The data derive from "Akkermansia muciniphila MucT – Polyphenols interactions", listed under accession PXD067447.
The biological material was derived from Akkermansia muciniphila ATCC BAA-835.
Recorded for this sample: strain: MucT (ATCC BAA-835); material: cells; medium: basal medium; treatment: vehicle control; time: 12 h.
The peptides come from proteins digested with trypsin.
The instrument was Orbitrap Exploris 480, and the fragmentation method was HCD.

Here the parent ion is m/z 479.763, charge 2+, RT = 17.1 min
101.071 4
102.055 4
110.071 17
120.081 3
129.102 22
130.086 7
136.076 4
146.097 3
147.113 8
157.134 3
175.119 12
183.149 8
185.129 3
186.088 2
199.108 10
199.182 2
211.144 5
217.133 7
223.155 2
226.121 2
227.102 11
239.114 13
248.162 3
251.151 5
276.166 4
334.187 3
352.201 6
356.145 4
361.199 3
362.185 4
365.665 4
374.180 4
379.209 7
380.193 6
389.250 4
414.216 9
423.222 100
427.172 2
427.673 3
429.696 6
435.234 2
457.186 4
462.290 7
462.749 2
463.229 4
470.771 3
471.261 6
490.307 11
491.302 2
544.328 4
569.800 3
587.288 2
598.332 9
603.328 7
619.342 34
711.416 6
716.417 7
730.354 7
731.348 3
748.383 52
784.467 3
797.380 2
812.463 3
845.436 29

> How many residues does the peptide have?
The peptide has 8 residues.

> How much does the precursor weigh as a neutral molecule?
957.511 Da, obtained as 2 × (m/z − 1.00728).

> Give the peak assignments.
102.055 (Imm-E); 175.119 (y1); 183.149 (a2); 199.108 (int(PE-28)); 211.144 (b2); 227.102 (int(PE)); 276.166 (y2); 356.145 (int(PEE)); 389.250 (y3); 414.216 (y7-18^2); 423.222 (y7^2); 619.342 (y5); 748.383 (y6); 845.436 (y7)

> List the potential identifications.
LPEETLTR - 99%

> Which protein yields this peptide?
Putative SAM-dependent methyltransferase (Amuc_1821, B2UN28), residues 90 to 97.